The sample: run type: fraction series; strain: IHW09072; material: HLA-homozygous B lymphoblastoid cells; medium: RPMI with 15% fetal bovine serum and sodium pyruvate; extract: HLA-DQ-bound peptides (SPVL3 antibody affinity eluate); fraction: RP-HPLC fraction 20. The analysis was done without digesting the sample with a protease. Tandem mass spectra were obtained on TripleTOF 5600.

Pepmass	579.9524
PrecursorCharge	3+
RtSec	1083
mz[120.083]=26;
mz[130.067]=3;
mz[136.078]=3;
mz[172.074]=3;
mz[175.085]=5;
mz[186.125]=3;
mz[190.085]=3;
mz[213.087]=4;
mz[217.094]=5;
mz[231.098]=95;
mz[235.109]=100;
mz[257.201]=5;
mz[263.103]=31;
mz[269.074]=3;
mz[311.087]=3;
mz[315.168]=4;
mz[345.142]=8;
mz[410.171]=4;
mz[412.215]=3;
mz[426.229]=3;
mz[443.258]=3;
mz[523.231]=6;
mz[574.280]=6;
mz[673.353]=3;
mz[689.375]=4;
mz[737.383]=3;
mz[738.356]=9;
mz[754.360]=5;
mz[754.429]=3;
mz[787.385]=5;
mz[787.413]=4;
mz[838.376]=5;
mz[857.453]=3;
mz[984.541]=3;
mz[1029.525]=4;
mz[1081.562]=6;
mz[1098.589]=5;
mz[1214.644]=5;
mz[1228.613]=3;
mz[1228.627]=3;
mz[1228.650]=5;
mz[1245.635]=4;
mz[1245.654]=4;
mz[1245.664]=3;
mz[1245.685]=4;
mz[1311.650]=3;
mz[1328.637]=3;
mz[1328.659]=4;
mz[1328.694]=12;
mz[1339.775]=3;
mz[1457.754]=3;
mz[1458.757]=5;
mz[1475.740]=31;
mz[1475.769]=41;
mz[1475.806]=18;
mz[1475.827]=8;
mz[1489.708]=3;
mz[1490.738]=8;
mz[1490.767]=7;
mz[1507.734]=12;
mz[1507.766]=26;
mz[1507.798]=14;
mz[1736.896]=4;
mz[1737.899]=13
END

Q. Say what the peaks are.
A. 231.10 (y2), 345.14 (y3), 673.35 (y6), 787.39 (y7), 1029.53 (y9), 1214.64 (y11), 1328.69 (y12), 1475.74 (y13), 263.10 (b2), 410.17 (b3), 838.38 (b7), 1507.77 (b13), 213.09 (y2-H2O), 1311.65 (y12-NH3), 1457.75 (y13-H2O), 1490.74 (b13-NH3), 235.11 (a2), 574.28 (prec-NH3+++), 172.07 (internal-NG), 186.13 (internal-GK), 315.17 (internal-GKE), 412.22 (internal-SINP), 443.26 (internal-LNKS), 120.08 (immonium F), 1458.76 (y13-H2O M+1)

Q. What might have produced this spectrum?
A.
1. DFFNGKELNKSINPD: 99%